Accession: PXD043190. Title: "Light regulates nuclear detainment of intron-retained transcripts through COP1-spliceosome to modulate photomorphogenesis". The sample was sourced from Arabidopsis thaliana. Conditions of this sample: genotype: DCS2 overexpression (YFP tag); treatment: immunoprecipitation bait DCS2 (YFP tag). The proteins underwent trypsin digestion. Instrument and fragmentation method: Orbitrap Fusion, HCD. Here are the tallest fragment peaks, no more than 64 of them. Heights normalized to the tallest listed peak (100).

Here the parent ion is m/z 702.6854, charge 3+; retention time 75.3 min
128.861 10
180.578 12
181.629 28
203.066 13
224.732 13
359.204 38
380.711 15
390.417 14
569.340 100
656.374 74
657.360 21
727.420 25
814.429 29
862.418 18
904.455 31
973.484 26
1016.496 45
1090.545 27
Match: TSSFRDPLSVSDSASPIPSR 90%
Modified residues: none; Theoretical neutral mass: 2105.0389 Da; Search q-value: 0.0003; Neutral mass: 2105.034 Da
Marked peaks: internal SD (203.07); y3 (359.20); y5 (569.34); y6 (656.37); y7 (727.42); y8 (814.43); b8 (904.46); b9-H2O (973.48); y10 (1016.50); b10 (1090.55)